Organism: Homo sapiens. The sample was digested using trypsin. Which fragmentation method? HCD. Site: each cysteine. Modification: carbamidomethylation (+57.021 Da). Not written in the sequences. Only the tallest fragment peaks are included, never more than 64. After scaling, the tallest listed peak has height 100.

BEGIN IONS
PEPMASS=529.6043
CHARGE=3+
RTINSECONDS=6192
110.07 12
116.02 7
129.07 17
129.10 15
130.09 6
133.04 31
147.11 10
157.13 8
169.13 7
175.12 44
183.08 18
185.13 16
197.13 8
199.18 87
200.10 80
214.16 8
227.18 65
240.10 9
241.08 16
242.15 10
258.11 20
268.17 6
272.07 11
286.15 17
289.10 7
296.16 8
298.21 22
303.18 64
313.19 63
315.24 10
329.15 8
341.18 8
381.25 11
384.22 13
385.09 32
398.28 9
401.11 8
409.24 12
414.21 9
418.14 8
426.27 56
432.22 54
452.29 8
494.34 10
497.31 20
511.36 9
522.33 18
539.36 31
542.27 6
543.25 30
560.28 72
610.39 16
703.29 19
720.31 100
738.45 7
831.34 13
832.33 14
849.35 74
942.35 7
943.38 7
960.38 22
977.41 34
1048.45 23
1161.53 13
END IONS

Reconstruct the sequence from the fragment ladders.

For precursor m/z 529.6043 and charge 3+: neutral mass 1585.791 Da.

The y ions, taken from the C-terminus, build up from water plus a proton (19.018):
y1 175.12: +156.10 = R
y2 303.18: +128.06 = Q
y3 432.22: +129.04 = E
y4 560.28: +128.06 = Q
y5 720.31: +160.03 = C(+57.02)
y6 849.35: +129.04 = E
y7 977.41: +128.06 = Q
y8 1048.45: +71.04 = A
y9 1161.53: +113.08 = L/I
Going from the last y ion to the whole peptide (MH+): 425.27 = a gap, not read here

The b-ion series, read from the N-terminus, with a start of 1.007 (one proton):
b2 227.18: +226.17 = perhaps L/I + L/I
b3 298.21: +71.03 = A
b4 426.27: +128.06 = Q
b5 539.36: +113.09 = L/I
b6 610.39: +71.03 = A
b7 738.45: +128.06 = Q

So far the sequence reads (226.17 Da)AQLAQECQEQR, with masses in place of the unread parts. L stands for leucine or isoleucine, which have the same mass.

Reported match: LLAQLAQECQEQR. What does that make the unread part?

226.17: LL, 226.168 by calculation
Calculated mass 1585.788 Da; observed 1585.791 Da.

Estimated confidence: confident, 99%
Ion assignments: 133.04: immonium C(cam), 157.13: internal LA-CO, 175.12: y1, 185.13: internal LA, 199.18: a2, 200.10: internal AQ, 214.16: internal QL-CO, 227.18: b2, 240.10: internal QE-H2O, 242.15: internal QL, 258.11: internal QE, 286.15: y2-NH3, 289.10: internal CQ, 298.21: b3, 303.18: y2, 313.19: internal LAQ, 329.15: internal AQE, 384.22: internal AQLA, 398.28: a4, 409.24: b4-NH3, 414.21: y3-H2O, 418.14: internal QEC, 426.27: b4, 432.22: y3, 511.36: a5, 522.33: b5-NH3, 539.36: b5, 542.27: y4-H2O, 543.25: y4-NH3, 560.28: y4, 610.39: b6, 703.29: y5-NH3, 720.31: y5, 738.45: b7, 831.34: y6-H2O, 832.33: y6-NH3, 849.35: y6, 960.38: y7-NH3, 977.41: y7, 1048.45: y8, 1161.53: y9